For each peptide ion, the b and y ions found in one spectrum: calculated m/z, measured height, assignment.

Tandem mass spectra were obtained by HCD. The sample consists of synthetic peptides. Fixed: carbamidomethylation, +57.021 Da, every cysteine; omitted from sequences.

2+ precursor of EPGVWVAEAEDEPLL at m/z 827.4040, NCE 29
(132.102, 5) y1+,
(227.103, 3) b2+,
(245.186, 15) y2+,
(342.239, 100) y3+,
(383.193, 3) b4+,
(569.272, 5) b5+,
(668.340, 18) b6+,
(739.377, 17) b7+,
(868.420, 17) b8+,
(939.457, 20) b9+,
(1068.500, 12) b10+,
(1183.527, 21) b11+,
(1312.569, 59) b12+

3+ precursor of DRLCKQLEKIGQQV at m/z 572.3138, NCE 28
(118.086, 32) y1+,
(246.145, 23) y2+,
(272.135, 7) b2+,
(337.176, 5) b5++,
(385.219, 12) b3+,
(401.205, 60) b6++,
(431.225, 3) y4+,
(457.747, 55) b7++,
(521.798, 7) y9++,
(522.269, 75) b8++,
(544.309, 10) y5+,
(545.250, 48) b4+,
(586.316, 25) b9++,
(642.858, 32) b10++,
(671.369, 20) b11++,
(672.404, 28) y6+,
(673.345, 85) b5+,
(722.403, 3) y12++,
(735.398, 100) b12++,
(799.428, 60) b13++,
(801.446, 52) y7+,
(914.531, 52) y8+,
(1042.589, 7) y9+,
(1043.530, 10) b8+

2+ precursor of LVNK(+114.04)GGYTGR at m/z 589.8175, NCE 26
(175.119, 4) y1+,
(213.160, 19) b2+,
(232.140, 7) y2+,
(327.203, 8) b3+,
(333.188, 6) y3+,
(426.720, 7) y7++,
(483.741, 100) y8++,
(496.251, 6) y4+,
(533.275, 25) y9++,
(553.273, 13) y5+,
(569.341, 20) b4+,
(610.294, 74) y6+,
(626.362, 4) b5+,
(683.383, 2) b6+,
(846.447, 4) b7+,
(852.432, 21) y7+,
(947.495, 4) b8+,
(966.475, 55) y8+,
(1004.516, 2) b9+,
(1065.544, 3) y9+

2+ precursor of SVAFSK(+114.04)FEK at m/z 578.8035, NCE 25
(147.113, 6) y1+,
(187.108, 64) b2+,
(258.145, 33) b3+,
(276.155, 3) y2+,
(405.213, 4) b4+,
(423.224, 7) y3+,
(450.235, 8) y6++,
(485.753, 46) y7++,
(535.287, 5) y8++,
(665.362, 7) y4+,
(734.383, 3) b6+,
(752.394, 39) y5+,
(881.452, 2) b7+,
(899.462, 40) y6+,
(970.499, 100) y7+,
(1010.494, 3) b8+

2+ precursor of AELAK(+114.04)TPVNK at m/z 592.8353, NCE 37
(147.113, 10) y1+,
(201.087, 86) b2+,
(261.156, 53) y2+,
(314.171, 27) b3+,
(360.224, 7) y3+,
(385.208, 5) b4+,
(400.735, 4) y6++,
(436.253, 5) y7++,
(457.277, 100) y4+,
(492.795, 2) y8++,
(558.325, 48) y5+,
(800.462, 24) y6+,
(871.500, 42) y7+,
(984.584, 16) y8+

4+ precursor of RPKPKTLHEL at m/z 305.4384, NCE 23
(132.102, 14) y1+,
(203.139, 2) b5+++,
(236.822, 2) b6+++,
(240.158, 5) b4++,
(254.161, 90) b2+,
(279.832, 6) y7+++,
(304.206, 31) b5++,
(306.671, 3) y5++,
(320.203, 70) b8+++,
(354.882, 3) y9+++,
(363.217, 61) b9+++,
(370.719, 2) y6++,
(382.256, 24) b3+,
(398.203, 15) y3+,
(411.271, 4) b7++,
(419.245, 61) y7++,
(479.309, 1) b4+,
(479.801, 100) b8++,
(483.293, 3) y8++,
(511.287, 9) y4+,
(607.404, 2) b5+,
(612.335, 16) y5+,
(740.430, 9) y6+

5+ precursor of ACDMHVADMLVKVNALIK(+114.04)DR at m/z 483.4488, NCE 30
(175.119, 15) y1+,
(232.075, 9) b2+,
(266.646, 3) y3++,
(290.146, 24) y2+,
(308.104, 5) b5++,
(323.188, 11) y4++,
(347.102, 5) b3+,
(357.639, 4) b6++,
(379.730, 2) y5++,
(393.157, 1) b7++,
(450.671, 9) b8++,
(490.902, 1) b13+++,
(516.191, 5) b9++,
(528.916, 3) b14+++,
(532.284, 100) y3+,
(552.595, 2) b15+++,
(572.733, 5) b10++,
(585.851, 4) y9++,
(615.201, 7) b5+,
(622.267, 2) b11++,
(635.385, 6) y10++,
(645.368, 82) y4+,
(686.315, 2) b12++,
(691.928, 3) y11++,
(714.270, 6) b6+,
(735.849, 4) b13++,
(757.448, 3) y12++,
(758.452, 7) y5+,
(785.307, 3) b7+,
(792.870, 17) b14++,
(828.389, 11) b15++,
(850.480, 2) y14++,
(900.014, 1) y15++,
(900.334, 12) b8+,
(943.532, 5) y7+,
(1031.374, 13) b9+,
(1042.600, 4) y8+,
(1144.458, 11) b10+,
(1243.527, 10) b11+

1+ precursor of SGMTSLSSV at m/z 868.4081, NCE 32
(118.086, 7) y1+,
(145.061, 8) b2+,
(205.118, 45) y2+,
(276.101, 82) b3+,
(292.150, 50) y3+,
(377.149, 100) b4+,
(405.234, 18) y4+,
(464.181, 77) b5+,
(492.266, 13) y5+,
(577.265, 45) b6+,
(593.314, 7) y6+,
(664.297, 28) b7+,
(751.329, 7) b8+

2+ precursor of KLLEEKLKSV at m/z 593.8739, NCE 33
(118.086, 8) y1+,
(205.118, 44) y2+,
(242.186, 47) b2+,
(333.213, 36) y3+,
(355.270, 17) b3+,
(371.229, 8) b6++,
(446.297, 11) y4+,
(473.284, 11) y8++,
(484.313, 11) b4+,
(491.818, 75) b8++,
(529.826, 8) y9++,
(535.334, 33) b9++,
(574.392, 22) y5+,
(613.356, 75) b5+,
(703.435, 28) y6+,
(741.451, 58) b6+,
(832.477, 47) y7+,
(854.535, 64) b7+,
(945.562, 100) y8+,
(982.630, 19) b8+,
(1058.646, 47) y9+

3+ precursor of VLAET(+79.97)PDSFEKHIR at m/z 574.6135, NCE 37
(175.119, 44) y1+,
(213.135, 6) y3++,
(213.160, 50) b2+,
(284.197, 4) b3+,
(288.203, 23) y2+,
(415.238, 6) y6++,
(425.262, 45) y3+,
(458.754, 35) y7++,
(516.267, 10) y8++,
(553.357, 45) y4+,
(564.793, 100) y9++,
(682.399, 34) y5+,
(755.340, 9) y12++,
(829.468, 26) y6+,
(916.500, 76) y7+,
(1031.527, 33) y8+,
(1128.580, 64) y9+

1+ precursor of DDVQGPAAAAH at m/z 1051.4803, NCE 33
(156.077, 90) y1+,
(227.114, 62) y2+,
(231.061, 15) b2+,
(298.151, 55) y3+,
(330.130, 39) b3+,
(369.188, 61) y4+,
(458.188, 15) b4+,
(515.210, 35) b5+,
(537.278, 68) y6+,
(594.299, 100) y7+,
(683.299, 34) b7+,
(754.337, 44) b8+,
(821.426, 33) y9+,
(825.374, 29) b9+,
(896.411, 22) b10+,
(936.453, 12) y10+

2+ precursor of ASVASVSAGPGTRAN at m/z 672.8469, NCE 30
(133.061, 1) y1+,
(159.076, 2) b2+,
(258.145, 8) b3+,
(329.182, 6) b4+,
(360.199, 1) y3+,
(416.214, 3) b5+,
(515.282, 1) b6+,
(615.321, 12) y6+,
(637.328, 2) y14++,
(672.342, 43) y7+,
(673.352, 100) b8+,
(743.379, 14) y8+,
(830.411, 39) y9+,
(929.480, 11) y10+,
(1016.512, 15) y11+,
(1087.549, 8) y12+